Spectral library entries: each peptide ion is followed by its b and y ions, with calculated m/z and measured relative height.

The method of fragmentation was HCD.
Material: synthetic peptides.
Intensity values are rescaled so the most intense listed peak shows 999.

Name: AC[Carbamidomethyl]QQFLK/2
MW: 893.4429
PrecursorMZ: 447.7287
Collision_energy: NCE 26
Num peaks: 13
147.113 390 y1
232.075 509 b2
260.197 170 y2
332.195 20 y5 2+
360.134 50 b3
407.265 200 y3
412.210 709 y6 2+
488.192 40 b4
535.324 220 y4
635.261 70 b5
663.382 999 y5
748.345 20 b6
823.413 200 y6

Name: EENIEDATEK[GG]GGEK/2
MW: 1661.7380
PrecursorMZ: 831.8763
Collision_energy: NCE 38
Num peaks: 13
147.113 120 y1
259.092 599 b2
333.177 120 y3
373.135 599 b3
390.198 759 y4
486.219 190 b4
632.336 699 y5
761.379 280 y6
862.427 440 y7
933.464 589 y8
1048.491 759 y9
1177.533 999 y10
1290.617 160 y11

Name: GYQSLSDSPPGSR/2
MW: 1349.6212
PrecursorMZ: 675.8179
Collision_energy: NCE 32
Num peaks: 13
175.119 60 y1
221.092 190 b2
349.151 120 b3
358.172 50 y7 2+
416.225 130 y4
436.183 150 b4
513.278 569 y5
600.310 759 y6
715.337 270 y7
802.369 999 y8
915.453 290 y9
1002.485 609 y10
1130.544 60 y11

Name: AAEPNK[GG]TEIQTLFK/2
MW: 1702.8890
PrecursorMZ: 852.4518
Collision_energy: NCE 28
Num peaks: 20
143.081 60 b2
147.113 30 y1
272.124 20 b3
294.181 80 y2
407.265 30 y3
508.313 40 y4
611.346 20 y9 2+
636.372 50 y5
649.323 10 b11 2+
668.367 30 y10 2+
716.893 999 y11 2+
725.358 20 b6
749.456 40 y6
781.415 40 y12 2+
878.498 60 y7
979.546 120 y8
1068.532 10 b9
1221.684 40 y9
1335.727 20 y10
1432.779 80 y11

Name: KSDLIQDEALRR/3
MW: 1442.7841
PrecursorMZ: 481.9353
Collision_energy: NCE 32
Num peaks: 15
175.119 100 y1
216.134 10 b2
258.174 50 y4 2+
322.696 240 y5 2+
331.161 20 b3
380.209 20 y6 2+
444.245 80 b4
500.780 120 y8 2+
515.341 20 y4
557.329 350 b5
614.836 270 y10 2+
644.384 40 y5
658.352 999 y11 2+
800.415 10 b7
887.469 10 y7